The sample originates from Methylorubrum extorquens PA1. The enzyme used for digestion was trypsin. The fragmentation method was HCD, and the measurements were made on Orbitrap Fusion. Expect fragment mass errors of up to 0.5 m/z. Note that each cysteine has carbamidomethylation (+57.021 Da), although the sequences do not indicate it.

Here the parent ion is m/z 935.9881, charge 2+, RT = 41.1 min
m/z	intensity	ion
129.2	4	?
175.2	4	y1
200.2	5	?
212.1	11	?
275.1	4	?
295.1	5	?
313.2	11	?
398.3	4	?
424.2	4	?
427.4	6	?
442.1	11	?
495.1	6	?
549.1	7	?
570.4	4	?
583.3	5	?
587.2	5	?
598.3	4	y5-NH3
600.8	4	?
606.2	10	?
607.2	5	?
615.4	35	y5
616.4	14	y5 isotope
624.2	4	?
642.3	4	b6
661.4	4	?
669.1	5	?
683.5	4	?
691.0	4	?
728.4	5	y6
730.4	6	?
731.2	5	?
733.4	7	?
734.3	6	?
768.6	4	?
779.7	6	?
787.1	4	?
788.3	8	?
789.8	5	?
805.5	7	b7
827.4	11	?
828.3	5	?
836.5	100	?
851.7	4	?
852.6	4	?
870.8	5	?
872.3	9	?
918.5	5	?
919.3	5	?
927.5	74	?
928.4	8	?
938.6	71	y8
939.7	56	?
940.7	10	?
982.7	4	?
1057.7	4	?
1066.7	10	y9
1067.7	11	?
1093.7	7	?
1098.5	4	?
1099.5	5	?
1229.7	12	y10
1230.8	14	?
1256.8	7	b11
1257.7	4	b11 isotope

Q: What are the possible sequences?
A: EAPNTEYKPLLPNQTR
Chance of being right: 0.99

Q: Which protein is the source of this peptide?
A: PQQ-dependent aldose sugar dehydrogenase (Asd), signal peptide (yliI, A0A1P8QND1), residues 57 to 72 (other genes whose proteins hold it: 2).

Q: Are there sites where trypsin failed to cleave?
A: It has none.

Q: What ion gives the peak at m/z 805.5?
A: m/z 805.5 is assigned as b7, that is, the first 7 residues (EAPNTEY), charge 1+.

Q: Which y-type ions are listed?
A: y1, y5, y6, y8, y9 and y10.